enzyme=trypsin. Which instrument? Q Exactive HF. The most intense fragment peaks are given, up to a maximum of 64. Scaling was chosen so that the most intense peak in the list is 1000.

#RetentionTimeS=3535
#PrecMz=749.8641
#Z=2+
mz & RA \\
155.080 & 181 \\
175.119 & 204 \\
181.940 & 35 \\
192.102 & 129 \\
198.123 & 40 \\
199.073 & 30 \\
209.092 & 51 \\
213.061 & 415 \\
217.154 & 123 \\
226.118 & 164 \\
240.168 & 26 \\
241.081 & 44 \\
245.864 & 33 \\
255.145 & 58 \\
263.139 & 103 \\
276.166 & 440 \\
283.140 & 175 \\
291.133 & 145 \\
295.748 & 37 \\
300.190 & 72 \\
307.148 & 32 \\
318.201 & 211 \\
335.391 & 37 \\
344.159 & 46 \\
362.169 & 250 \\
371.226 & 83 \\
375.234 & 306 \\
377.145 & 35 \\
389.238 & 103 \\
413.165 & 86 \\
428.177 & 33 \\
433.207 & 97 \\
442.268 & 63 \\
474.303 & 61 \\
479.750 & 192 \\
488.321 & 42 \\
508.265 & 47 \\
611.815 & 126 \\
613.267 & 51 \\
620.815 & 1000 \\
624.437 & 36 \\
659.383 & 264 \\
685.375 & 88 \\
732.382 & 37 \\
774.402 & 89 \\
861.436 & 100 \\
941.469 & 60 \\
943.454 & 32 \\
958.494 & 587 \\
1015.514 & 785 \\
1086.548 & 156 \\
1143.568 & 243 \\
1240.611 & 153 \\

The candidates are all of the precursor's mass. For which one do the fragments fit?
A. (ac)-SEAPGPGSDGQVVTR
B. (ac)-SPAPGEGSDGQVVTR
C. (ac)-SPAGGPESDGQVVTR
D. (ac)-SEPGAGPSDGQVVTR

Answer: D
The number of matched b and y ions is 11 for A, 7 for B, 7 for C and 16 for D.

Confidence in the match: secure
Fragment assignments:
mz,ion
175.12,y1
276.17,y2
375.23,y3
474.30,y4
659.38,y6
774.40,y7
861.44,y8
958.49,y9
479.75,y9^2+
1015.51,y10
508.27,y10^2+
1086.55,y11
1143.57,y12
1240.61,y13
620.82,y13^2+
413.17,b4
941.47,y9-NH3
611.82,y13-H2O^2+
241.08,b2-H2O
155.08,internal-PG
226.12,internal-PGA
283.14,internal-PGAG
300.19,internal-VVT